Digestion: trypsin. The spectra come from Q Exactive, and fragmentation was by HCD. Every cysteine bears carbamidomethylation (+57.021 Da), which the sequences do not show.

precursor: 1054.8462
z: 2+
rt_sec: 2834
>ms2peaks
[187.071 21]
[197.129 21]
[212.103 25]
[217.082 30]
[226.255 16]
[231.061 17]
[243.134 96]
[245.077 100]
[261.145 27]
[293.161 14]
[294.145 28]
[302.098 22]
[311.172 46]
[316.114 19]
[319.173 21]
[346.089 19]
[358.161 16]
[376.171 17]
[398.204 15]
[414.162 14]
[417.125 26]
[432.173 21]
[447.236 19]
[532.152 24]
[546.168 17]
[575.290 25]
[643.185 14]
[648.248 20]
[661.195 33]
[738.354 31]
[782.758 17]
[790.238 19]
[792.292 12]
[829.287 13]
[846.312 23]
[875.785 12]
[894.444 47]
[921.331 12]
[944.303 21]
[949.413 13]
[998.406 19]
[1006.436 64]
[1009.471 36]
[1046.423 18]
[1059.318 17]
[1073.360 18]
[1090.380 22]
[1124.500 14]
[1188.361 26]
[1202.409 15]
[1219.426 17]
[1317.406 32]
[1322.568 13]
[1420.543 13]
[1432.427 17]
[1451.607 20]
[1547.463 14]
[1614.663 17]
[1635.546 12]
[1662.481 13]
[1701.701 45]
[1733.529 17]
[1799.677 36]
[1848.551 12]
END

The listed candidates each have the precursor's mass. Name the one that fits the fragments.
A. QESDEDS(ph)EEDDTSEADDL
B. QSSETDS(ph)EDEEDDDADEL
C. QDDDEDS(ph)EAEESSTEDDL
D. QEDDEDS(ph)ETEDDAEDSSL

Result: B, QSSETDS(ph)EDEEDDDADEL. b and y ion matches: 1 for A, 15 for B, 1 for C and 0 for D.

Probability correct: 0.95
Peak assignments:
mz,ion
243.134,y2-18
261.145,y2
302.098,int DDA
316.114,int ADE
346.089,int DDD
358.161,y3-18
376.171,y3
414.162,b4-18
417.125,int DDDA
432.173,b4
648.248,b6
792.292,y7
846.312,b8-98
921.331,y8
944.303,b8
1059.318,b9
1090.380,b10-98
1188.361,b10
1219.426,b11-98
1317.406,b11
1432.427,b12
1547.463,b13
1635.546,b15-98
1662.481,b14
1733.529,b15
1848.551,b16